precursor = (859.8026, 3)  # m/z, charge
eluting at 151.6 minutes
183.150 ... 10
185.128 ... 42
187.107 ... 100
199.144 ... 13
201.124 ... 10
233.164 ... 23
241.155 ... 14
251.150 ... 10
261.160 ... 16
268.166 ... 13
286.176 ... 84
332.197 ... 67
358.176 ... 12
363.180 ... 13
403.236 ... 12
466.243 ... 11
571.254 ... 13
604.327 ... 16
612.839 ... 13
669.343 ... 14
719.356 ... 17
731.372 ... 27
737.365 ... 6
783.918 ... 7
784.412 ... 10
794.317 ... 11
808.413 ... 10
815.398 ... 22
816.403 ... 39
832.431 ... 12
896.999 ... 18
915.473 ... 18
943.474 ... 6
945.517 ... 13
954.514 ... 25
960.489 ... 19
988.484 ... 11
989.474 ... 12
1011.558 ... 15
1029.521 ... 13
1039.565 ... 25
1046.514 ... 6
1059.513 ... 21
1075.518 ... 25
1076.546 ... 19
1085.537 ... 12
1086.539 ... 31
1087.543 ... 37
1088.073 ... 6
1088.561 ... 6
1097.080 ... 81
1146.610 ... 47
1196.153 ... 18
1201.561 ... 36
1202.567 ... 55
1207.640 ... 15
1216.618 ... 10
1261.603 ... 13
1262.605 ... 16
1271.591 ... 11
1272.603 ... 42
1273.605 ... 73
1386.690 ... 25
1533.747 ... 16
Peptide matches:
* SVVVN[Deamidated]GIDLLENVPPRTENELLR 90%
Calculated monoisotopic mass: 2576.3810 Da
Precursor mass error: +1.9 ppm
Matched intensity: 32%
Backbone bonds with an ion: 8 of 22
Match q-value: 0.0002
Protein: Coronin-2B (Coro2b, Q8BH44)
Taxon: Mus musculus
Observed mass: 2576.386 Da
Residues the ladder does not order: S1-V2, G6-I7, E11-V13, P14-R23
Peak labels:
183.150 ... 10 n/a
185.128 ... 42 n/a
187.107 ... 100 b2
199.144 ... 13 n/a
201.124 ... 10 n/a
233.164 ... 23 n/a
241.155 ... 14 n/a
251.150 ... 10 n/a
261.160 ... 16 n/a
268.166 ... 13 b3-H2O
286.176 ... 84 b3
332.197 ... 67 n/a
358.176 ... 12 n/a
363.180 ... 13 n/a
403.236 ... 12 n/a
466.243 ... 11 n/a
571.254 ... 13 n/a
604.327 ... 16 y10-NH3^2+
612.839 ... 13 y10^2+
669.343 ... 14 n/a
719.356 ... 17 n/a
731.372 ... 27 n/a
737.365 ... 6 n/a
783.918 ... 7 y13^2+
784.412 ... 10 n/a
794.317 ... 11 n/a
808.413 ... 10 n/a
815.398 ... 22 n/a
816.403 ... 39 n/a
832.431 ... 12 n/a
896.999 ... 18 y15^2+
915.473 ... 18 n/a
943.474 ... 6 n/a
945.517 ... 13 n/a
954.514 ... 25 y16^2+
960.489 ... 19 n/a
988.484 ... 11 n/a
989.474 ... 12 n/a
1011.558 ... 15 n/a
1029.521 ... 13 n/a
1039.565 ... 25 y18^2+
1046.514 ... 6 n/a
1059.513 ... 21 n/a
1075.518 ... 25 n/a
1076.546 ... 19 n/a
1085.537 ... 12 n/a
1086.539 ... 31 n/a
1087.543 ... 37 n/a
1088.073 ... 6 y19-H2O^2+
1088.561 ... 6 y19-NH3^2+
1097.080 ... 81 y19^2+
1146.610 ... 47 y20^2+
1196.153 ... 18 y21^2+
1201.561 ... 36 n/a
1202.567 ... 55 n/a
1207.640 ... 15 y10-NH3
1216.618 ... 10 n/a
1261.603 ... 13 n/a
1262.605 ... 16 n/a
1271.591 ... 11 n/a
1272.603 ... 42 n/a
1273.605 ... 73 n/a
1386.690 ... 25 n/a
1533.747 ... 16 n/a

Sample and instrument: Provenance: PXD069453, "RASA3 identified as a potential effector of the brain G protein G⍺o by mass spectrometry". The sample derives from Mus musculus. Conditions of this sample: material: whole brain lysate immunoprecipitate; treatment: control IgG IP; extract: gel plug in-gel tryptic digest. For digestion, trypsin was used. Mass spectrometer used: Q Exactive Plus.